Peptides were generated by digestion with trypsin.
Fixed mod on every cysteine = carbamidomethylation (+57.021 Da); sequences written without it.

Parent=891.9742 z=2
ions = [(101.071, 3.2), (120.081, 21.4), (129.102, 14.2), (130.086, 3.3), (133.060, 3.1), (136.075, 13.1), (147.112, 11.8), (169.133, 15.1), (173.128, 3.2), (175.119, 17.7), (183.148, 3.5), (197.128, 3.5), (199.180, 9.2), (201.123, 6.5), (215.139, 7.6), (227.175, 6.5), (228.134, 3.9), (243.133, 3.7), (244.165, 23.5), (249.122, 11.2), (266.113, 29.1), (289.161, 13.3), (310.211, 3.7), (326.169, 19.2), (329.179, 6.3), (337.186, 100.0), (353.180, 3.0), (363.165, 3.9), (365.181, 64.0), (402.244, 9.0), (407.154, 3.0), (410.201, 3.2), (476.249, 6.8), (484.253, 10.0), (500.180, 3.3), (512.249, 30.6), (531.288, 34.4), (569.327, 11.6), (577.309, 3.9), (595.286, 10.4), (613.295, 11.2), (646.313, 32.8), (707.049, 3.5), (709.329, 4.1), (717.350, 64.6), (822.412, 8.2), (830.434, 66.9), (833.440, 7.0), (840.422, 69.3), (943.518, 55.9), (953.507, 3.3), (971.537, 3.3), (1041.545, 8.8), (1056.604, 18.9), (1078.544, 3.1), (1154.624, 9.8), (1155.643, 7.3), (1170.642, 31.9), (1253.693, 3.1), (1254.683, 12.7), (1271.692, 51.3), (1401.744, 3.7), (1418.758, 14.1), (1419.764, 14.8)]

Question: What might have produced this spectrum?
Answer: (pyro)-QGPVFTNLLLADEINR, probability 0.99

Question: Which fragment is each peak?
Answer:
101.071: Imm-Q
120.081: Imm-F
169.133: PV-CO internal
175.119: y1+
197.128: PV internal
199.180: LL-CO internal
215.139: EI-CO internal
227.175: LL internal
228.134: NL internal
243.133: EI internal
249.122: FT internal
266.113: b3+
289.161: y2+
329.179: TNL internal
337.186: a4+
363.165: FTN internal
365.181: b4+
402.244: y3+
476.249: FTNL internal
484.253: a5+
512.249: b5+
531.288: y4+
577.309: y10-NH3++
595.286: b6-H2O+
613.295: b6+
646.313: y5+
709.329: b7-H2O+
717.350: y6+
822.412: b8-H2O+
830.434: y7+
840.422: b8+
943.518: y8+
953.507: b9+
1056.604: y9+
1170.642: y10+
1271.692: y11+
1401.744: y12-NH3+
1418.758: y12+
1419.764: y12+ iso1